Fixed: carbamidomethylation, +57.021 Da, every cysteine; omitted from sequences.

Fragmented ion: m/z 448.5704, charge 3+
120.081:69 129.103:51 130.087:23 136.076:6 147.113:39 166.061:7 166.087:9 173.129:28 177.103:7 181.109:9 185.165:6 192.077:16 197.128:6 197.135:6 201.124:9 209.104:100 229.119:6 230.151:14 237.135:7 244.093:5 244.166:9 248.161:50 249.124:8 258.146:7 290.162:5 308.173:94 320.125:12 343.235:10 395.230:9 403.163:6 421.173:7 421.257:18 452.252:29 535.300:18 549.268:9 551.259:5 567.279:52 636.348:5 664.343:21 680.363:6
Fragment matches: y1 at 147.113, y2 at 248.161, y3 at 395.230, y4 at 452.252, y5 at 567.279, y6 at 680.363, b2 at 209.104, b3 at 308.173, b4 at 421.257, b5 at 535.300, b6 at 664.343, y1-H2O at 129.103, y1-NH3 at 130.087, y2-H2O at 230.151, y5-H2O at 549.268, b3-H2O at 290.162, a2 at 181.109, a6 at 636.348, internal ID-CO at 201.124, internal ID at 229.119, internal HV at 237.135, internal NE at 244.093, internal FT at 249.124, internal DGF at 320.125, internal DGFT at 421.173, imm F at 120.081
Best candidate: AHVINEIDGFTK
Match probability: 0.99
Modified residues: none | Molecular formula: C60H94N16O19 | Precursor error: +0.9 ppm | Intensity explained: 84% | Cleavages seen: 10 of 11 | Observed mass: 1342.689 Da

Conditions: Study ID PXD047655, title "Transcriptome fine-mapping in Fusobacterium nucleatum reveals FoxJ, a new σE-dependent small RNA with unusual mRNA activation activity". The sample comes from Fusobacterium nucleatum subsp. nucleatum ATCC 23726. Digested with trypsin. The spectra come from Orbitrap Fusion, and fragmentation was by HCD.